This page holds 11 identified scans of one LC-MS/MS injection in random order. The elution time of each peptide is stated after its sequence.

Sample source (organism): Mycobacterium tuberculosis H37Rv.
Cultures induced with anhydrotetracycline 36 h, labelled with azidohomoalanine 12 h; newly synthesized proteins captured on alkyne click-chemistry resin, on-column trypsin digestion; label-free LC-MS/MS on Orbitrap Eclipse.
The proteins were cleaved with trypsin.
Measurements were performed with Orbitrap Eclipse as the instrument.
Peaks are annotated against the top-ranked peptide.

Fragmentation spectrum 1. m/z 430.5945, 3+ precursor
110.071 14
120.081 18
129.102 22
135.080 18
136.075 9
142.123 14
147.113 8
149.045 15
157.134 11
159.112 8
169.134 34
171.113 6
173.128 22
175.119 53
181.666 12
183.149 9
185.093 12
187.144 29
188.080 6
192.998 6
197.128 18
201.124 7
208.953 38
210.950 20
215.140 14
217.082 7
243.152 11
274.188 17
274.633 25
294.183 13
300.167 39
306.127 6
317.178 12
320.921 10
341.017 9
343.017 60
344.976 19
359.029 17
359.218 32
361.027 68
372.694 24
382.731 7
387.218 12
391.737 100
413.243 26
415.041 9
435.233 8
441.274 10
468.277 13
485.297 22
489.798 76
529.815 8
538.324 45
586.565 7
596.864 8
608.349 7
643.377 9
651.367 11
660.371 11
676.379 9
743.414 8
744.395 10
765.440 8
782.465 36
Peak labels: 175.12 (y1), 485.30 (y4), 243.15 (y4^2), 782.47 (y7), 391.74 (y7^2), 441.27 (y8^2), 489.80 (y9^2), 538.32 (y10^2), 359.22 (y10^3), 215.14 (b2), 765.44 (y7-17), 382.73 (y7-18^2), 529.82 (y10-17^2), 197.13 (b2-18), 294.18 (b3-18), 187.14 (a2), 608.35 (internal PSIPGR)
Call: LTPPVPSIPGRR - secure, 99%
RT: 65.7 min

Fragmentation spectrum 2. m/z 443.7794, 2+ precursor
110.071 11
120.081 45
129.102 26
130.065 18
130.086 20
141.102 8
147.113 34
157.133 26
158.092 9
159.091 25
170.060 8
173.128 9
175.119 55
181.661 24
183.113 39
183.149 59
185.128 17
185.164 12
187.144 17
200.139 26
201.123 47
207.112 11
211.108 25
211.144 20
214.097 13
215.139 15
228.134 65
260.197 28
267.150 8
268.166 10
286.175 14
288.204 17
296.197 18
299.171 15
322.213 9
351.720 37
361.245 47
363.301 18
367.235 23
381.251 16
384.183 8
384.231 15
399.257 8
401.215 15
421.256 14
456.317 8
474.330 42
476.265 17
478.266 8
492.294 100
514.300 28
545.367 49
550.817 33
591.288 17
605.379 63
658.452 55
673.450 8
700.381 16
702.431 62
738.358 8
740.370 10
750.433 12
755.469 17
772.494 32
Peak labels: 175.12 (y1), 421.26 (y3), 492.29 (y4), 605.38 (y5), 702.43 (y6), 351.72 (y6^2), 185.13 (b2), 158.09 (y1-17), 157.13 (a2), 120.08 (imm. F)
Call: LAPLAFVR - secure, 99%
Looks chimeric with: LNLALTLK [z=2] - 147.11 (y1), 228.13 (b2), 260.20 (y2), 361.25 (y3), 474.33 (y4), 545.37 (y5), 658.45 (y6), 772.49 (y7)
RT: 87.3 min

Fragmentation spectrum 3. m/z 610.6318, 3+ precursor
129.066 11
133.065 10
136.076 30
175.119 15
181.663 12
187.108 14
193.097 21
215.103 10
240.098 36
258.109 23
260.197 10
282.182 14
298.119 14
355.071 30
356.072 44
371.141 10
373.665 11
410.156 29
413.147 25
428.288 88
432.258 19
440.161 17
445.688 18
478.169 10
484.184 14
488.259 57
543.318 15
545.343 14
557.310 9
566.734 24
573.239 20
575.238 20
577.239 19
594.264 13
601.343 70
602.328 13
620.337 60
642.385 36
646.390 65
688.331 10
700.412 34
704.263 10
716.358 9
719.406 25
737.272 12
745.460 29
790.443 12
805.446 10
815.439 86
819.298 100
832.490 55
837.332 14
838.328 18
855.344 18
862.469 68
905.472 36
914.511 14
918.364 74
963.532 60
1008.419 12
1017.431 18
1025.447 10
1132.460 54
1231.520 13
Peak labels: 260.20 (y2), 428.29 (y4), 543.32 (y5), 642.39 (y6), 805.45 (y7), 862.47 (y8), 594.26 (b5), 855.34 (b7), 1025.45 (b9), 478.17 (b4-17), 577.24 (b5-17), 737.27 (b6-17), 837.33 (b7-18), 1008.42 (b9-17), 282.18 (internal PAL), 136.08 (imm. Y)
Call: QDNHVC[Carbamidomethyl]TLGYVDPALK - secure, 99%
Looks chimeric with: C[Carbamidomethyl]EREEDVVDVINQAR [z=3] - 175.12 (y1), 488.26 (y4), 601.34 (y5), 700.41 (y6), 704.26 (b5), 815.44 (y7), 819.30 (b6), 914.51 (y8), 918.36 (b7), 1017.43 (b8), 1132.46 (b9)
RT: 72.8 min

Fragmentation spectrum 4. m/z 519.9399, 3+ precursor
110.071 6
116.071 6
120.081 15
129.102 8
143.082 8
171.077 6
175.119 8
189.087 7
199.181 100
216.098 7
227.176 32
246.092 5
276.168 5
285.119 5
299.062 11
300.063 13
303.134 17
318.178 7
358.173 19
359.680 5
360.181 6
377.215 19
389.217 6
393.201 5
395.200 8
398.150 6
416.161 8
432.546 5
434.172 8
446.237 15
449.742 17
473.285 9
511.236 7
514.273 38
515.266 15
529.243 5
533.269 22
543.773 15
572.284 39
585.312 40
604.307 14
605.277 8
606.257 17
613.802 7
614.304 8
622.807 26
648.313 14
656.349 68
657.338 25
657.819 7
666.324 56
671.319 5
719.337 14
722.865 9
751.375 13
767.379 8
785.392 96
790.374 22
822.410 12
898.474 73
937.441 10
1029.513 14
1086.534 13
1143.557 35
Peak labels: 175.12 (y1), 276.17 (y2), 377.22 (y3), 514.27 (y4), 585.31 (y5), 656.35 (y6), 785.39 (y7), 393.20 (y7^2), 898.47 (y8), 449.74 (y8^2), 1029.51 (y9), 515.27 (y9^2), 1086.53 (y10), 543.77 (y10^2), 1143.56 (y11), 572.28 (y11^2), 622.81 (y12^2), 666.32 (y13^2), 722.87 (y14^2), 227.18 (b2), 767.38 (y7-18), 613.80 (y12-18^2), 199.18 (a2), 143.08 (internal AA), 171.08 (internal ST-18), 189.09 (internal ST), 216.10 (internal TGG), 246.09 (internal GGM), 110.07 (imm. H), 614.30 (y12-18^2 iso1)
Call: ILSTGGMLEAAHTTR - secure, 99%
Looks chimeric with: QEDLHLAFASGAGNK [z=3] - 318.18 (y3), 389.22 (y4), 446.24 (y5), 533.27 (y6), 604.31 (y7), 751.38 (y8), 822.41 (y9)
RT: 65.8 min

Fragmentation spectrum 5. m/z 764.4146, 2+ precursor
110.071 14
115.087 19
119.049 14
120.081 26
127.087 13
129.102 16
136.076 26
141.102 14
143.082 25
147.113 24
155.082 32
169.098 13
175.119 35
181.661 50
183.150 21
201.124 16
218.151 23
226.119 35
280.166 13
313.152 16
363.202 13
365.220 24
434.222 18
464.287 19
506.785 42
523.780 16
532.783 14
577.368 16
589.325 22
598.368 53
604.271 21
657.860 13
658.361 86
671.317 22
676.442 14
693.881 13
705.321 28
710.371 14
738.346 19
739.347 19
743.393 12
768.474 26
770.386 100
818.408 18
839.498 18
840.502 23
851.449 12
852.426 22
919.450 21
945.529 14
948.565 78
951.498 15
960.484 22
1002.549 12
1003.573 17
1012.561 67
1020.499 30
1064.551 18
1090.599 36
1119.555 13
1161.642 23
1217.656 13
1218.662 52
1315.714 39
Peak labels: 147.11 (y1), 218.15 (y2), 365.22 (y3), 464.29 (y4), 577.37 (y5), 676.44 (y6), 839.50 (y7), 1217.66 (y11), 657.86 (y12^2), 143.08 (b2), 1064.55 (b11), 129.10 (y1-18), 201.12 (y2-17), 671.32 (b8-18), 115.09 (a2), 226.12 (internal APG), 313.15 (internal PGAS), 120.08 (imm. F), 136.08 (imm. Y)
Call: AAAPGASYYVLVFAK - secure, 99%
Looks chimeric with: YHEALGVPISTLPM[Oxidation]AVPVNLR [z=3] - 175.12 (y1), 598.37 (y5), 768.47 (y7), 770.39 (b7), 1012.56 (y9)
RT: 100.7 min

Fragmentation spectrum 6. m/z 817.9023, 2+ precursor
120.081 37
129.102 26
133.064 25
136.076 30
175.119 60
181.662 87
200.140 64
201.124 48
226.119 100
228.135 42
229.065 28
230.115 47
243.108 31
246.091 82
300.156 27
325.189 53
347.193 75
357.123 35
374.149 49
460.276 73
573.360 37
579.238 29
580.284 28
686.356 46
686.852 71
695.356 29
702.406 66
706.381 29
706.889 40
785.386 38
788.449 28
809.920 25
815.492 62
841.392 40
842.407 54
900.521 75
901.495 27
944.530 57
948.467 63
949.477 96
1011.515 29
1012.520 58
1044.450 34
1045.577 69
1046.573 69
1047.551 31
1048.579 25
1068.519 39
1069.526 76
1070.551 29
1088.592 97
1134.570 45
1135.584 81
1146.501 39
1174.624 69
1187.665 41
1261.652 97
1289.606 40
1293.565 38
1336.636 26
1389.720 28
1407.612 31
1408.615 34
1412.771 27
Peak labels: 347.19 (y3), 460.28 (y4), 573.36 (y5), 702.41 (y6), 815.49 (y7), 944.53 (y8), 1045.58 (y9), 1174.62 (y10), 1261.65 (y11), 1389.72 (y12), 695.36 (y12^2), 246.09 (b2), 374.15 (b3), 129.10 (y1-18), 686.36 (y12-18^2), 686.85 (y12-17^2), 229.07 (b2-17), 357.12 (b3-17), 1046.57 (y9 iso1)
Call: MNQSETEIEILAEK - secure, 99%
RT: 81.0 min

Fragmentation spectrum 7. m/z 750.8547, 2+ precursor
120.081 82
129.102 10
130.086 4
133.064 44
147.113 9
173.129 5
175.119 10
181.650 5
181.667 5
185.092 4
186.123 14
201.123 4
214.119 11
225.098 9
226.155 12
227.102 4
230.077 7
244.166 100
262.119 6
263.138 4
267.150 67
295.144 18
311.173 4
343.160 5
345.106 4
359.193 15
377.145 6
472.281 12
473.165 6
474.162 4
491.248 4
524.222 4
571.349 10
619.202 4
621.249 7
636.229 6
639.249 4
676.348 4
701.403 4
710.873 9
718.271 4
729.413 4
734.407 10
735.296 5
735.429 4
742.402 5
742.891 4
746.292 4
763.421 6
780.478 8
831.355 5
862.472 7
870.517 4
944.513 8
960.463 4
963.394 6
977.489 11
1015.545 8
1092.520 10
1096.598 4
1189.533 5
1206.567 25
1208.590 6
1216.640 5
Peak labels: 147.11 (y1), 244.17 (y2), 359.19 (y3), 472.28 (y4), 571.35 (y5), 734.41 (y6), 862.47 (y7), 977.49 (y8), 1092.52 (y9), 1206.57 (y10), 295.14 (b2), 524.22 (b4), 639.25 (b5), 129.10 (y1-18), 130.09 (y1-17), 226.16 (y2-18), 960.46 (y8-17), 1189.53 (y10-17), 267.15 (a2), 230.08 (internal ND), 262.12 (internal FN), 263.14 (internal YV), 345.11 (internal NDD), 377.15 (internal FND), 473.17 (internal NDDQ), 491.25 (internal YVID), 120.08 (imm. F)
Call: FFNDDQYVIDPK - secure, 99%
RT: 81.6 min

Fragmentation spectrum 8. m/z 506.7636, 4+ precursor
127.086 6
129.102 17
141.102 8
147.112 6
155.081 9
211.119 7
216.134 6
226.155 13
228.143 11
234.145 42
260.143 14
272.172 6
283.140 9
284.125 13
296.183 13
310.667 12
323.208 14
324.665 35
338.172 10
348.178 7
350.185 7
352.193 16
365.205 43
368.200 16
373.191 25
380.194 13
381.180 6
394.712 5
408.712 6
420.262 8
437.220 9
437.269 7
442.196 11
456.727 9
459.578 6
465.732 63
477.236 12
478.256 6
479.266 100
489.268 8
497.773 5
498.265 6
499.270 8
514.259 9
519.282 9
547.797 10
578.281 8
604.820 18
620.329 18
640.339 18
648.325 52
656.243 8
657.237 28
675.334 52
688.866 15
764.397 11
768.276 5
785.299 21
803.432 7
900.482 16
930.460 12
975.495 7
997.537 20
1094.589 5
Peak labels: 147.11 (y1), 234.15 (y2), 477.24 (y5), 578.28 (y6), 675.33 (y7), 338.17 (y7^2), 803.43 (y8), 900.48 (y9), 997.54 (y10), 499.27 (y10^2), 1094.59 (y11), 547.80 (y11^2), 604.82 (y13^2), 640.34 (y14^2), 688.87 (y15^2), 459.58 (y15^3), 228.14 (b2), 365.21 (b3), 519.28 (b5), 260.14 (b5^2), 648.33 (b6), 324.67 (b6^2), 373.19 (b7^2), 408.71 (b8^2), 437.22 (b9^2), 930.46 (b10), 465.73 (b10^2), 514.26 (b11^2), 129.10 (y1-18), 216.13 (y2-18), 211.12 (b2-17), 348.18 (b3-17), 456.73 (b10-18^2), 620.33 (a6), 127.09 (internal PG-28), 155.08 (internal PG), 226.16 (internal PK), 283.14 (internal PAGG), 284.13 (internal PGE), 323.21 (internal PPK), 380.19 (internal PAGGP), 381.18 (internal PGEP), 420.26 (internal PPPK), 442.20 (internal PTAGD)
Call: ARHPGEPAGGPPPKPTAGDSK - secure, 99%
RT: 26.4 min

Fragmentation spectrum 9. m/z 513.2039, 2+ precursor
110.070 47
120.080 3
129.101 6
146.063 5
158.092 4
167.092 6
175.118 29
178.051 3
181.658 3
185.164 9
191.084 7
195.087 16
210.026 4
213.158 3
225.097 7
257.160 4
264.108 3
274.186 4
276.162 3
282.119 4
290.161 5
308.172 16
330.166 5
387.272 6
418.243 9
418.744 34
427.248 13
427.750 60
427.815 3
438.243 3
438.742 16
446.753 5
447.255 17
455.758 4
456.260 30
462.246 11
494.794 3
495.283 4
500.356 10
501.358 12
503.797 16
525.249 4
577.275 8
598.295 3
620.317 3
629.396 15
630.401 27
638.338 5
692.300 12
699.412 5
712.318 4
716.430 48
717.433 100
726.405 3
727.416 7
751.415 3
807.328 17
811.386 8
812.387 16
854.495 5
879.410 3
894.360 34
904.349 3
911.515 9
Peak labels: 175.12 (y1), 462.25 (y3), 577.28 (y4), 692.30 (y5), 807.33 (y6), 894.36 (y7), 158.09 (y1-17), 191.08 (a2)
Call: MSDDDWTR - secure, 99%
Looks chimeric with: LGHSEIIVR [z=2] - 274.19 (y2), 308.17 (b3), 387.27 (y3), 500.36 (y4), 629.40 (y5), 716.43 (y6)
RT: 43.1 min

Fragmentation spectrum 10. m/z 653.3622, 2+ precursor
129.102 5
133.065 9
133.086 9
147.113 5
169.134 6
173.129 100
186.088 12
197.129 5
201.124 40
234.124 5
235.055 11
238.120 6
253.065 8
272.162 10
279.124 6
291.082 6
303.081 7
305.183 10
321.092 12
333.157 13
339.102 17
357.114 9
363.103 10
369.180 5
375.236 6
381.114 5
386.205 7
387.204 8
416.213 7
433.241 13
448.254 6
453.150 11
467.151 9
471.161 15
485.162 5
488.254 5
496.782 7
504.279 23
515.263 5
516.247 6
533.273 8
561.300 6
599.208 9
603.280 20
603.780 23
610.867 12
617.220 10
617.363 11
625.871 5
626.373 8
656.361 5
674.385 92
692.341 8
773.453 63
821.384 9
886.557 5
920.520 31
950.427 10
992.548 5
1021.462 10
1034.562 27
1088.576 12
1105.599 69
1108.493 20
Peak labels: 147.11 (y1), 305.18 (y3), 433.24 (y4), 504.28 (y5), 617.36 (y6), 674.39 (y7), 773.45 (y8), 920.52 (y9), 1034.56 (y10), 1105.60 (y11), 201.12 (b2), 272.16 (b3), 386.21 (b4), 533.27 (b5), 129.10 (y1-18), 416.21 (y4-17), 1088.58 (y11-17), 369.18 (b4-17), 515.26 (b5-18), 516.25 (b5-17), 173.13 (a2), 186.09 (internal AN), 333.16 (internal ANF)
Call: TVANFVGLAQGTK - secure, 99%
RT: 75.8 min

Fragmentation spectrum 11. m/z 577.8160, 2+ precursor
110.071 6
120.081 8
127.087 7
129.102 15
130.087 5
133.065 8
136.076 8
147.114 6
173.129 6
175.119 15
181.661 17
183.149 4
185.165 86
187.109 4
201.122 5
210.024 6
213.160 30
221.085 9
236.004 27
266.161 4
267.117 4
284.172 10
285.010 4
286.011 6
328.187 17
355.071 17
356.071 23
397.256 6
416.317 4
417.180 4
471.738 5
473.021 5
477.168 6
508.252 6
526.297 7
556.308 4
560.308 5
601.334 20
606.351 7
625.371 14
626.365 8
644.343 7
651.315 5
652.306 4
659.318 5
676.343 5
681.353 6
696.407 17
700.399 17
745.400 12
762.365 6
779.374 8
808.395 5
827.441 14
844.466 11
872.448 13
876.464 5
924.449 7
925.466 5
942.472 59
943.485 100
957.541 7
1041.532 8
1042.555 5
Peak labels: 147.11 (y1), 284.17 (y2), 397.26 (y3), 526.30 (y4), 625.37 (y5), 696.41 (y6), 827.44 (y7), 942.47 (y8), 471.74 (y8^2), 1041.53 (y9), 213.16 (b2), 328.19 (b3), 129.10 (y1-18), 130.09 (y1-17), 266.16 (y2-18), 924.45 (y8-18), 185.17 (a2), 417.18 (internal VDMA), 110.07 (imm. H)
Call: LVDMAVELHK - secure, 99%
RT: 64.5 min